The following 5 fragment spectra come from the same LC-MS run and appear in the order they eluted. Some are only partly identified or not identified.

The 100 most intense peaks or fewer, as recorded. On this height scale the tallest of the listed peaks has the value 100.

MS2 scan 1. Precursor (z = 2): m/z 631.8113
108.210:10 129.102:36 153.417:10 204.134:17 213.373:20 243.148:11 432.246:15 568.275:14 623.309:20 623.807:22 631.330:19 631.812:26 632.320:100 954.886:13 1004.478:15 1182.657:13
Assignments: 204.13 y(2)+, 432.25 y(4)+, 243.15 b(2)+, 129.10 y(1)-H2O+, 623.31 p-NH3++, 631.81 p++, 623.81 p-NH3++ isotope
Plausible peptides:
#1 NKQMNSQLDGK, probability 85%
Calculated monoisotopic mass: 1261.6085 Da | Error: -0.3 ppm | Backbone bonds with an ion: 3 of 10 | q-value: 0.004 | Neutral mass: 1261.608 Da

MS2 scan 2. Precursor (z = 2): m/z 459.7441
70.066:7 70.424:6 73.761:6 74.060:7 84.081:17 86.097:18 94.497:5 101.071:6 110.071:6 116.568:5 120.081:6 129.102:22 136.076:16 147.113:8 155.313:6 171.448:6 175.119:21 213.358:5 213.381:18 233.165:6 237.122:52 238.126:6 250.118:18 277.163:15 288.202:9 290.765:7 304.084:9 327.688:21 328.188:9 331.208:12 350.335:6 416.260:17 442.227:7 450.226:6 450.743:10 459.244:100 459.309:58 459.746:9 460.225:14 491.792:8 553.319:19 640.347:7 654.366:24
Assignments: 175.12 y(1)+, 288.20 y(2)+, 416.26 y(3)+, 553.32 y(4)+, 277.16 y(4)++, 654.37 y(5)+, 327.69 y(5)++, 74.06 a(1)+, 237.12 a(2)+, 459.75 p++, 86.10 imm(L/I), 101.07 imm(Q), 110.07 imm(H), 136.08 imm(Y), 238.13 a(2)+ isotope, 328.19 y(5)++ isotope
Plausible peptides:
#1 TYTHQLR, probability 90%
Calculated monoisotopic mass: 917.4719 Da | Error: +1.9 ppm | Backbone bonds with an ion: 5 of 6 | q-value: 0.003 | Neutral mass: 917.474 Da

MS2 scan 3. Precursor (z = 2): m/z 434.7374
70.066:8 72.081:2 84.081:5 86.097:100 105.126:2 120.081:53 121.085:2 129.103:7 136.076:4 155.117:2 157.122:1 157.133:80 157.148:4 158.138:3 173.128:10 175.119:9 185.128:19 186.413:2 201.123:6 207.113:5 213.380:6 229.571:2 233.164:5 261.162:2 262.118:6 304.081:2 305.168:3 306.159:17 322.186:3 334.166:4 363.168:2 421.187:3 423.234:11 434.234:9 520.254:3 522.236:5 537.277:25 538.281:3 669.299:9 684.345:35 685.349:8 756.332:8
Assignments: 175.12 y(1)+, 537.28 y(5)+, 684.35 y(6)+, 185.13 b(2)+, 520.25 y(5)-NH3+, 334.17 y(6)-NH3++, 157.13 a(2)+, 233.16 int LF-CO, 261.16 int LF, 363.17 int AAGY, 86.10 imm(L/I), 120.08 imm(F), 136.08 imm(Y), 121.09 imm(F) isotope, 158.14 a(2)+ isotope, 538.28 y(5)+ isotope, 685.35 y(6)+ isotope
Plausible peptides:
#1 ALFAAGYR, probability 30%
Neutral mass: 867.460 Da
Likely co-fragmented peptide: LSFTDMR, 2+, precursor 435.21. Ions: 201.12 b(2)+, 306.16 y(2)+, 421.19 y(3)+, 522.24 y(4)+, 669.30 y(5)+, 756.33 y(6)+

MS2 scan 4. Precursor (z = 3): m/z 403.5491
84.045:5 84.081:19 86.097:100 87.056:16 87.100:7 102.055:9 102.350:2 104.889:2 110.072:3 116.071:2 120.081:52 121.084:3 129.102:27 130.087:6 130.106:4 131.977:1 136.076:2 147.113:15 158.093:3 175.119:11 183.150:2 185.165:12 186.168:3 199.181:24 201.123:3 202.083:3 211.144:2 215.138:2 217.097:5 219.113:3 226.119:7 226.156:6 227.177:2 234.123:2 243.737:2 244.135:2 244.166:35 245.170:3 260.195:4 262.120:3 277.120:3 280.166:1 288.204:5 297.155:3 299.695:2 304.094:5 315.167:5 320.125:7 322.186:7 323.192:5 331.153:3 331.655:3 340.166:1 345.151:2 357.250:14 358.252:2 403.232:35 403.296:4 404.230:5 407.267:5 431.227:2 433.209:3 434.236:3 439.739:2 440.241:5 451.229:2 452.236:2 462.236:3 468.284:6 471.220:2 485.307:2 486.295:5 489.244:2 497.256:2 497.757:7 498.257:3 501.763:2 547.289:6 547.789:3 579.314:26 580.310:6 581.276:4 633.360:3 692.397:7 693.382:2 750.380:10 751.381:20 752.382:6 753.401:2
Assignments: 147.11 y(1)+, 244.17 y(2)+, 357.25 y(3)+, 486.30 y(4)+, 633.36 y(5)+, 201.12 b(2)+, 315.17 b(3)+, 462.24 b(4)+, 129.10 y(1)-H2O+, 130.09 y(1)-NH3+, 226.16 y(2)-H2O+, 468.28 y(4)-H2O+, 297.16 b(3)-H2O+, 183.15 int LP-CO, 202.08 int SN, 211.14 int LP, 234.12 int NF-CO, 262.12 int NF, 277.12 int FE, 84.05 imm(E-H2O), 84.08 imm(K-NH3), 86.10 imm(L/I), 87.06 imm(N), 102.06 imm(E), 120.08 imm(F), 87.10 imm(L/I) isotope, 121.08 imm(F) isotope, 130.11 y(1)-H2O+ isotope, 245.17 y(2)+ isotope, 358.25 y(3)+ isotope
Plausible peptides:
#1 LSNFNFELPK, probability 99%
Calculated monoisotopic mass: 1207.6237 Da | Error: +1.4 ppm | Backbone bonds with an ion: 8 of 9 | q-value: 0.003 | Neutral mass: 1207.625 Da

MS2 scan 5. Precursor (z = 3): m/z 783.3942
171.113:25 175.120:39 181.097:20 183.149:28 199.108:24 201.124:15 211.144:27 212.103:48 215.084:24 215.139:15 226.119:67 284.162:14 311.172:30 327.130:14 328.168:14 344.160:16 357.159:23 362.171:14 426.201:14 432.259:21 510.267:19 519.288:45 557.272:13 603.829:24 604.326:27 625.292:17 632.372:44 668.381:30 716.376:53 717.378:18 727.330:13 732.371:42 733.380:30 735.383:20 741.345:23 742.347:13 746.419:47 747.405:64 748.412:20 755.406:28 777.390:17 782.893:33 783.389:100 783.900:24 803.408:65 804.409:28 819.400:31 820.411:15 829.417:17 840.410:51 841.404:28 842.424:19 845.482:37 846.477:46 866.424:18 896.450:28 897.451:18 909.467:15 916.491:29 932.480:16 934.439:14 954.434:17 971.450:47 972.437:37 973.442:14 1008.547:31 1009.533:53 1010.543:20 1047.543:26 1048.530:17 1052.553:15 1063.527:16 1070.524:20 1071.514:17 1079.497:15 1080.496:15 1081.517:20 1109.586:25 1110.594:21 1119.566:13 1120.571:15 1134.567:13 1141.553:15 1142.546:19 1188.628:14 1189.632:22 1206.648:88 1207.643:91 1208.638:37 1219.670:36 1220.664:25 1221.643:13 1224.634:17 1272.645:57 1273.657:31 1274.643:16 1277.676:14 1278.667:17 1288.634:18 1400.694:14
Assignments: no ion series assigned
Plausible peptides: not identified
Neutral mass: 2347.161 Da

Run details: Source species: Maribacter sp. MAR_2009_72. The sample: strain: MAR_2009_72 (DSM 29384); material: cells; medium: HaHa_100V with 0.3 g/L casamino acids; treatment: galactose; dose: 2 g/L; time: harvest at OD600 0.25. The digestion used trypsin. The fragmentation method was HCD, and the measurements were made on Q Exactive HF.